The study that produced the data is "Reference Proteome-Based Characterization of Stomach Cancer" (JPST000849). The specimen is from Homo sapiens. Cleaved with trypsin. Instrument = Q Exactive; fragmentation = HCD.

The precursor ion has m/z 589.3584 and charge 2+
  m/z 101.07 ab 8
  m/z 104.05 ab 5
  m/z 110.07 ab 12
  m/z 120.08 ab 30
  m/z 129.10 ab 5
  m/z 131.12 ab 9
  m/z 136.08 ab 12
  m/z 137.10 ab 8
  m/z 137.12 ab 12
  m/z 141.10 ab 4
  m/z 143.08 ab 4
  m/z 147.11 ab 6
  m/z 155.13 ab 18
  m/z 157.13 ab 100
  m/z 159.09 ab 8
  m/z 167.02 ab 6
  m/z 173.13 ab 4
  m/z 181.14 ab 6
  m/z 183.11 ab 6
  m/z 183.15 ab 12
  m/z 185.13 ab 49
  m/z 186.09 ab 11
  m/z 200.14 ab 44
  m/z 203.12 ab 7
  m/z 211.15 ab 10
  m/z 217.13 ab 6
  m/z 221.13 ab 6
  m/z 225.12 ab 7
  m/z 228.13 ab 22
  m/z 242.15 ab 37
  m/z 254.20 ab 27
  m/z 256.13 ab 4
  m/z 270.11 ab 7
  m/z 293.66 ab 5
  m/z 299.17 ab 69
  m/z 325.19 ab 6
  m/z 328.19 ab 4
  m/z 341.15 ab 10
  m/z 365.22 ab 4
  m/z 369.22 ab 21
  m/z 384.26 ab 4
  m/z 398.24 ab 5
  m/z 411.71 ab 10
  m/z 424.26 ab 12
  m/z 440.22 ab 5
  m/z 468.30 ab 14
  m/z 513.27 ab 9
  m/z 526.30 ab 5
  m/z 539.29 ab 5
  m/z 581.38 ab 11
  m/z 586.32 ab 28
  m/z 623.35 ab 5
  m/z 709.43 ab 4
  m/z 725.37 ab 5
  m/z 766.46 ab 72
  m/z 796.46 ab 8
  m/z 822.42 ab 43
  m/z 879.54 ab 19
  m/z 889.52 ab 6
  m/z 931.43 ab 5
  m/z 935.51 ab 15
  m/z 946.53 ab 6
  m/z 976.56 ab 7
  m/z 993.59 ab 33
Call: AINIGQLVDVK(+8)
Estimated confidence: 99%
Mods: a heavy SILAC label on K11 | Monoisotopic mass: 1176.6958 Da | Backbone bonds with an ion: 8 of 10 | Protein match: Protein RRP5 homolog (PDCD11, Q14690) | Protein's organism: Homo sapiens | Precursor neutral mass: 1176.702 Da | Residues the ladder does not order: A1-I2, G5-Q6
Ions assigned: 101.07 imm Q, 137.12 y1-H2O, 155.13 y1, 157.13 a2, 185.13 b2, 186.09 int. GQ, 200.14 int. IN-CO, 228.13 int. IN, 242.15 int. QL, 254.20 y2, 299.17 b3, 328.19 int. LVD, 369.22 y3, 398.24 int. INIG, 468.30 y4, 581.38 y5, 766.46 y7, 879.54 y8, 976.56 y9-NH3, 993.59 y9